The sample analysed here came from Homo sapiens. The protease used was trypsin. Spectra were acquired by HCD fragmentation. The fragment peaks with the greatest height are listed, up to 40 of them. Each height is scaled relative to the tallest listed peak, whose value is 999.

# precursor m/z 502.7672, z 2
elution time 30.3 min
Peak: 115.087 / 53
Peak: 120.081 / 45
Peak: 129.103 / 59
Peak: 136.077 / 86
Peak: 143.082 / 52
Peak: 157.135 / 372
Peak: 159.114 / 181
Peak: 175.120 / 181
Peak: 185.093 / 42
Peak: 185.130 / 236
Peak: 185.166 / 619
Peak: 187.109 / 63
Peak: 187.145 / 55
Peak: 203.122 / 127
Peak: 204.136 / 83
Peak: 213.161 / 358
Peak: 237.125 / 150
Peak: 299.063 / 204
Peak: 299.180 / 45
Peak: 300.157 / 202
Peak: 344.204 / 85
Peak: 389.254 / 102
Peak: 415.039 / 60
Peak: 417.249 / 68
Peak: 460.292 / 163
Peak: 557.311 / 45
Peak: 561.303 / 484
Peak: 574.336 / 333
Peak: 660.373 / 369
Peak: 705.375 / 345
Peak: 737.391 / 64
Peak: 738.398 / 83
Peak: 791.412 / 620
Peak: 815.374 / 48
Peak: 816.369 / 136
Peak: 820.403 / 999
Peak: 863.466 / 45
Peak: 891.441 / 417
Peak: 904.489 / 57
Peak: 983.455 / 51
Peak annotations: a2 (157.14) | y1 (175.12) | b2 (185.13) | b3 (300.16) | y3 (389.25) | y4 (460.29) | y5-NH3 (557.31) | y5 (574.34) | y6 (705.38) | y7 (820.40) | y8 (891.44)
Candidates: {"LAN[Deamidated]MNATIR": "very high"}
PTMs: deamidation on N3 | Error: +7.7 ppm | Neutral mass: 1003.520 Da